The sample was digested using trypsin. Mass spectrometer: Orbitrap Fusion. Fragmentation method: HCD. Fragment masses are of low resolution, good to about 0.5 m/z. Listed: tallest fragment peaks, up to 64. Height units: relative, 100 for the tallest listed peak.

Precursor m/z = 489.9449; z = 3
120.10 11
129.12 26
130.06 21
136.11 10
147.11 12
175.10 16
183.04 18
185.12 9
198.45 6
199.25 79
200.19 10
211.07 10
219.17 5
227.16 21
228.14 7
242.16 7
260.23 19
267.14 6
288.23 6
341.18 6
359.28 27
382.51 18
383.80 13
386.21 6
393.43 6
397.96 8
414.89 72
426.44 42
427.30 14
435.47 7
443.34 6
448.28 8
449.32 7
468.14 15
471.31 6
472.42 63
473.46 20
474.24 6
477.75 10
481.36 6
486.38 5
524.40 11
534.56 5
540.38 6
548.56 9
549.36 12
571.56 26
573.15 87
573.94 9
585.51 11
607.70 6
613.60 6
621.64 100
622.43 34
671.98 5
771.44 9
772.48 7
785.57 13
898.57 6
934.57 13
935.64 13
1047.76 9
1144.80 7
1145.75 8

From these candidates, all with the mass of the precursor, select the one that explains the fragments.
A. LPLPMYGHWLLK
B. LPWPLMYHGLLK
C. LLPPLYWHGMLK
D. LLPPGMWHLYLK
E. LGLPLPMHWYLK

C, i.e. LLPPLYWHGMLK.

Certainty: 99%
Peak annotations: {"y1": 147.11, "y2": 260.23, "y4": 448.28, "y5": 585.51, "y6": 771.44, "y6^2": 386.21, "y7": 934.57, "y7^2": 468.14, "y8": 1047.76, "y8^2": 524.40, "y9": 1144.80, "y9^2": 573.15, "y9^3": 382.51, "y10^2": 621.64, "y10^3": 414.89, "b2": 227.16, "b5": 534.56, "y1-18": 129.12, "y2-18": 242.16, "a2": 199.25, "imm(Y)": 136.11}